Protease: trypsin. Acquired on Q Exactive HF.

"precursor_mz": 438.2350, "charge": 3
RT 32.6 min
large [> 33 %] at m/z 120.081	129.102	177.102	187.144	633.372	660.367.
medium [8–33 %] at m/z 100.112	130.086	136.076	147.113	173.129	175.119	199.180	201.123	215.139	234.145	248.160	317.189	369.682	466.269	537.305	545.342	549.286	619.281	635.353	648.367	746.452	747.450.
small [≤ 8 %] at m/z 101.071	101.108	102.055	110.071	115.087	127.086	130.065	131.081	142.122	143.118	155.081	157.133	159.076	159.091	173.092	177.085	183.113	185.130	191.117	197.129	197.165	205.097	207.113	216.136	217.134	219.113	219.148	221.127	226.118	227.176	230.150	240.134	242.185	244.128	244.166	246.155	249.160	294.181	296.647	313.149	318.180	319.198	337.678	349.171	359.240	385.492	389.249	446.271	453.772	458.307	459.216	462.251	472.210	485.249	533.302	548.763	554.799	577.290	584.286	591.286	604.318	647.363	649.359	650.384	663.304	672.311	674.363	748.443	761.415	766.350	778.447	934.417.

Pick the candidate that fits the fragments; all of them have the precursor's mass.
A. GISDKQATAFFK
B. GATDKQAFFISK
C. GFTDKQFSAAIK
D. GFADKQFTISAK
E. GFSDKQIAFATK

The answer is GFSDKQIAFATK, option E.

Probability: 99%
Explained peaks: 101.071 Q immonium | 101.108 K immonium | 120.081 F immonium | 129.102 y1-H2O | 130.086 y1-NH3 | 147.113 y1 | 177.102 a2 | 205.097 b2 | 230.150 y2-H2O | 248.160 y2 | 317.189 y6-NH3++ | 319.198 y3 | 453.772 y8++ | 459.216 int. SDKQ | 466.269 y4 | 537.305 y5 | 554.799 y10++ | 633.372 y6-NH3 | 650.384 y6 | 663.304 b6 | 761.415 y7-NH3 | 778.447 y7